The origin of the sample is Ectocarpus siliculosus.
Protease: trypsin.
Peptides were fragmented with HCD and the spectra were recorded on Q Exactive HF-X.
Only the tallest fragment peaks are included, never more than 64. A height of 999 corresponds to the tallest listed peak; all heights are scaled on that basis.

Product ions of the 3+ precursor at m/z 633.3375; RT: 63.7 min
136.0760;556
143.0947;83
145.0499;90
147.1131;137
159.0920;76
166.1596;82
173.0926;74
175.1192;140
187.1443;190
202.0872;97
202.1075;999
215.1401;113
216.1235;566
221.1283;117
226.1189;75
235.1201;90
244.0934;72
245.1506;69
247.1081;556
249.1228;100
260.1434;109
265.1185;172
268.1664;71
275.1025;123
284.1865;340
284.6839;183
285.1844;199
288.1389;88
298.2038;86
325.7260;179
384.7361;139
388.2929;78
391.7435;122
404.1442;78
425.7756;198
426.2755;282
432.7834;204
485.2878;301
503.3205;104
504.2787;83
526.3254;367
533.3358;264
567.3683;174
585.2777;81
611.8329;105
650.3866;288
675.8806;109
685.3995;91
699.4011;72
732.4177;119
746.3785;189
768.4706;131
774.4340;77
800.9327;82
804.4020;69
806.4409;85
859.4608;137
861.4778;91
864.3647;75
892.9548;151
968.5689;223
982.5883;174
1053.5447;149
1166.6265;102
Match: IC[+71.0371]M[+15.9949]LAILGHITQENVR, probability 40%
Identified fragments: y(1) 175.1192, y(6) 746.3785, y(7) 859.4608, y(9) 1053.5447, y(10) 1166.6265, y(12)++ 675.8806, y(13)++ 732.4177, y(15)++ 892.9548, b(2) 288.1389, b(14)-NH3++ 804.4020, a(2) 260.1434